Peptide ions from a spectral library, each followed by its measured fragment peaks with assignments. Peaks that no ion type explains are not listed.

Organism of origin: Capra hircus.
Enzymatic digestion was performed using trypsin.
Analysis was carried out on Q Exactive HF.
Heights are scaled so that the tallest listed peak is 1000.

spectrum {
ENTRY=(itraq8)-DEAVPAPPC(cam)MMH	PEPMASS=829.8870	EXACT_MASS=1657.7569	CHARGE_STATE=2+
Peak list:
104.053 = 86 [imm M]
110.071 = 547 [imm H]
133.043 = 116 [imm C(cam)]
156.077 = 1000 [y1]
169.097 = 96 [PA internal]
258.091 = 154 [PC(cam) internal]
287.118 = 217 [y2]
292.079 = 55 [C(cam)M internal]
305.211 = 63 [cleaved tag]
355.142 = 261 [PPC(cam) internal]
389.132 = 165 [PC(cam)M internal]
420.235 = 510 [b1]
521.286 = 110 [a2]
549.278 = 525 [b2]
592.323 = 113 [a3]
617.226 = 168 [PPC(cam)MM internal]
620.316 = 883 [b3]
675.243 = 170 [y5]
691.392 = 174 [a4]
719.384 = 852 [b4]
772.294 = 589 [y6]
816.438 = 87 [b5]
859.476 = 98 [a6]
887.472 = 498 [b6]
}
Estimated probability: 99%

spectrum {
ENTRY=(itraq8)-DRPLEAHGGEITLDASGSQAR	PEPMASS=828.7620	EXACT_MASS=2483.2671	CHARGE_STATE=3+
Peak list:
101.071 = 206 [imm Q]
110.071 = 1000 [imm H]
175.120 = 341 [y1]
458.259 = 209 [b5^2]
458.765 = 216 [b5^2 iso1]
562.310 = 318 [b7^2]
590.819 = 199 [b8^2]
591.322 = 206 [b8^2 iso1]
619.331 = 589 [b9^2]
676.325 = 387 [y7]
683.853 = 879 [b10^2]
740.391 = 201 [b11^2]
749.864 = 216 [y15^2]
791.366 = 384 [y8]
898.486 = 255 [b5-NH3]
904.457 = 229 [y9]
986.549 = 348 [b6]
1005.495 = 549 [y10]
1361.660 = 292 [y14]
}
Estimated probability: 99%

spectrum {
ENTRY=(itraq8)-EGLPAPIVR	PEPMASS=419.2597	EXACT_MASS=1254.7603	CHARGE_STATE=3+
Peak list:
102.055 = 46 [imm E]
141.102 = 541 [PA-CO internal]
158.092 = 58 [y1-NH3]
169.097 = 242 [PA internal]
175.119 = 337 [y1]
183.149 = 251 [LP-CO internal]
185.165 = 25 [IV-CO internal]
211.144 = 212 [LP internal]
213.161 = 27 [IV internal]
242.666 = 227 [y4^2]
257.161 = 161 [y2-NH3]
266.150 = 49 [PAP internal]
274.187 = 129 [y2]
282.181 = 34 [LPA internal]
310.212 = 59 [PIV internal]
326.710 = 21 [y6^2]
370.244 = 23 [y3-NH3]
379.236 = 45 [LPAP internal]
387.271 = 168 [y3]
434.251 = 391 [b1]
463.278 = 46 [a2]
467.298 = 166 [y4-NH3]
478.303 = 23 [PAPIV internal]
484.324 = 848 [y4]
491.273 = 1000 [b2]
538.335 = 33 [y5-NH3]
555.360 = 237 [y5]
576.362 = 216 [a3]
604.357 = 218 [b3]
635.389 = 23 [y6-NH3]
652.414 = 565 [y6]
}
Estimated probability: 99%

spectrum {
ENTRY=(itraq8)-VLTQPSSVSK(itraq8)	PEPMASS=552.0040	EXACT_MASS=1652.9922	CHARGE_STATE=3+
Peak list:
101.071 = 266 [imm Q]
157.097 = 150 [PS-CO internal]
167.082 = 79 [PS-H2O internal]
185.092 = 93 [PS internal]
212.104 = 60 [TQ-H2O internal]
230.114 = 50 [TQ internal]
254.114 = 178 [PSS-H2O internal]
272.125 = 48 [PSS internal]
305.211 = 222 [cleaved tag]
376.286 = 106 [a1]
404.280 = 1000 [b1]
451.317 = 237 [y1]
489.370 = 63 [a2]
517.364 = 433 [b2]
538.349 = 497 [y2]
600.401 = 323 [b3-H2O]
618.412 = 150 [b3]
637.414 = 97 [y3]
724.447 = 144 [y4]
728.455 = 113 [b4-H2O]
746.469 = 261 [b4]
811.479 = 96 [y5]
908.541 = 120 [y6]
999.581 = 33 [b7-H2O]
}
Estimated probability: 99%